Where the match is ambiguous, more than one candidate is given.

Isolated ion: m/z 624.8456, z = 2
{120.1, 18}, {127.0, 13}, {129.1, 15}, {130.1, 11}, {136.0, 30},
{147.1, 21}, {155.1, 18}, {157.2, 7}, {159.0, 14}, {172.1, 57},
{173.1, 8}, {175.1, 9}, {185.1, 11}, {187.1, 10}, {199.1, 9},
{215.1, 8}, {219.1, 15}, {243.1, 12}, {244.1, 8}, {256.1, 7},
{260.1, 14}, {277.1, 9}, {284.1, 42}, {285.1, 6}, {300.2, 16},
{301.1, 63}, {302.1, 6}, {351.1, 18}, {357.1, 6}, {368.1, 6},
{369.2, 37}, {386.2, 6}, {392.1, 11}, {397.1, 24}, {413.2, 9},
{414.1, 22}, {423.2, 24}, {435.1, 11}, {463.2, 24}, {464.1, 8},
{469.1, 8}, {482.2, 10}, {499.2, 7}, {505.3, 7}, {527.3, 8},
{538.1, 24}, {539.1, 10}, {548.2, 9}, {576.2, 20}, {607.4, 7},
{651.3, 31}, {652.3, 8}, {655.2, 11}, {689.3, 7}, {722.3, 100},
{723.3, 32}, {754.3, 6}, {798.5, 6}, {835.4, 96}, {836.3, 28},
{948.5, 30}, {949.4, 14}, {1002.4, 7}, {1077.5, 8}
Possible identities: {"GNELIALDYLK": "high, 99%"}
Modified residues: none
Formula: C57H93N13O18
Mass error: +0.4 ppm
Matched intensity: 64%
Species: Drosophila melanogaster
Observed mass: 1247.677 Da
Peak annotations:
129.1	y1-H2O+
136.0	Imm-Y
147.1	y1+
155.1	b2-NH3+
172.1	b2+
243.1	y2-NH3+
260.1	y2+
284.1	b3-NH3+
301.1	b3+
386.2	a4+
397.1	b4-NH3+
414.1	b4+
423.2	y3+
499.2	a5+
527.3	b5+
538.1	y4+
539.1	y4+ isotope
651.3	y5+
652.3	y5+ isotope
722.3	y6+
723.3	y6+ isotope
835.4	y7+
836.3	y7+ isotope
948.5	y8+
949.4	y8+ isotope
1077.5	y9+

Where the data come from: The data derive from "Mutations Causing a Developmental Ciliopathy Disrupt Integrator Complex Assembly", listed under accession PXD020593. The study's record names Drosophila melanogaster and Homo sapiens. Experimental condition: strain: S2. Peptides were generated by digestion with trypsin. The data come from Orbitrap Fusion. Fragment tolerance: 0.5 m/z.